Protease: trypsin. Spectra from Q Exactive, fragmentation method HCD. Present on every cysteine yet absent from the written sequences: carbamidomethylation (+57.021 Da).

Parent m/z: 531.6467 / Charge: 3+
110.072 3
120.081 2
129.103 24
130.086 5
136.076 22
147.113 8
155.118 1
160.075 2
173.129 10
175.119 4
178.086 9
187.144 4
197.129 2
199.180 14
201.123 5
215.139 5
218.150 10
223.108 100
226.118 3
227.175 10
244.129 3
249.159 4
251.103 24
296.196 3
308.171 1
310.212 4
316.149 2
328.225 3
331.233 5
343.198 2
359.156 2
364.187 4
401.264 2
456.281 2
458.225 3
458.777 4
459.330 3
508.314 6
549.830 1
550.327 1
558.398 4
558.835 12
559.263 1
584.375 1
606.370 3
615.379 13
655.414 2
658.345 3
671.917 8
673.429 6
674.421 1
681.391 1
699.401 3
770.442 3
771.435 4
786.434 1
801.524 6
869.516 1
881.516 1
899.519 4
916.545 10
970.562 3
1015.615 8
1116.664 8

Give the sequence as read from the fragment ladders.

The 3+ precursor ion, m/z 531.6467, has neutral mass 1591.918 Da.

The y ladder begins at 19.018 (water plus a proton) and is read from the C-terminus:
y1 147.113: +128.095 = K
y2 218.150: +71.037 = A
y3 331.233: +113.083 = L/I
y4 459.330: +128.097 = K
y5 558.398: +99.068 = V
y6 673.429: +115.031 = D
y7 801.524: +128.095 = K
y8 916.545: +115.021 = D
y9 1015.615: +99.070 = V
y10 1116.664: +101.049 = T
Interval from the last y ion to the full peptide (MH+): 476.26 = an unresolved gap

b ladder, read from the N-terminal end, beginning with a proton (1.007):
b2 251.103: +250.096 = a gap that may be S + Y (this step gives no order)
b3 364.187: +113.084 = L/I

Joining the ladders at b 364.187 and y 1116.664: 113.08 = L/I

That gives [250.096]LLTVDKDVKLAK; these steps do not settle the rest. Mass does not tell L from I, so L stands for either.

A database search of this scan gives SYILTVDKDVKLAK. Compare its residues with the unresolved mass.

250.096: SY, 250.095 by calculation
The whole peptide comes to 1591.919 Da, against 1591.918 measured.

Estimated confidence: near certain
Fragment matches: [(129.10, "y1-H2O"), (130.09, "y1-NH3"), (136.08, "immonium Y"), (147.11, "y1"), (187.14, "internal LT-CO"), (197.13, "internal LT-H2O"), (199.18, "internal IL-CO"), (201.12, "y2-NH3"), (215.14, "internal LT"), (218.15, "y2"), (223.11, "a2"), (227.18, "internal IL"), (244.13, "internal DK"), (251.10, "b2"), (310.21, "internal ILT-H2O"), (316.15, "internal TVD"), (328.23, "internal ILT"), (331.23, "y3"), (343.20, "internal VDK"), (359.16, "internal DKD"), (364.19, "b3"), (401.26, "y7 2+"), (456.28, "internal DVKL"), (458.23, "internal VDKD"), (458.78, "y8 2+"), (459.33, "y4"), (508.31, "y9 2+"), (549.83, "y10-H2O 2+"), (550.33, "y10-NH3 2+"), (558.40, "y5"), (558.84, "y10 2+"), (606.37, "y11-H2O 2+"), (615.38, "y11 2+"), (655.41, "y6-H2O"), (671.92, "y12 2+"), (673.43, "y6"), (801.52, "y7"), (899.52, "y8-NH3"), (916.55, "y8"), (1015.62, "y9"), (1116.66, "y10")]